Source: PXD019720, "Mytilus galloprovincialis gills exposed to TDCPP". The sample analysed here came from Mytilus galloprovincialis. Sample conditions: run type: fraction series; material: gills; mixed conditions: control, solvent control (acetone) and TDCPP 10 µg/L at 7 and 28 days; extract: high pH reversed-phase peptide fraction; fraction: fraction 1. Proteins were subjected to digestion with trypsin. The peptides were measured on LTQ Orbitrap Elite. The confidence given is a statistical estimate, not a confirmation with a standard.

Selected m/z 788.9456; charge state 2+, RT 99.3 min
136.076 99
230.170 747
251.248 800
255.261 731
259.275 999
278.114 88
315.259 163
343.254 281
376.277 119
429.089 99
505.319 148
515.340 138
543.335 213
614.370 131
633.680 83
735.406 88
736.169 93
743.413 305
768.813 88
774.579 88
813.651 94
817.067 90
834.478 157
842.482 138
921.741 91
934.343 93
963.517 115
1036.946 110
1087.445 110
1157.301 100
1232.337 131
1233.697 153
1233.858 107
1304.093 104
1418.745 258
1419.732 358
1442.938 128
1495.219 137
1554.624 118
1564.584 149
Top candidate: [TMT6plex]-LAEAEVTEEK[TMT6plex] (confidence 99%)
Formula: C63[13C]8H119N13[15N]2O24
Theoretical neutral mass: 1575.8761 Da
Intensity explained: 33%
Bond coverage: 7 of 9
Protein: Dynein heavy chain, axonemal (MGAL_10B071738, A0A8B6E1I1)
Observed mass: 1575.877 Da
Marked peaks: 230.17 tag ion; 743.41 b(5); 343.25 b(1); 543.34 b(3); 315.26 a(1); 834.48 y(5); 505.32 y(2); 842.48 b(6); 515.34 a(3); 614.37 b(4); 376.28 y(1); 963.52 y(6); 735.41 y(4)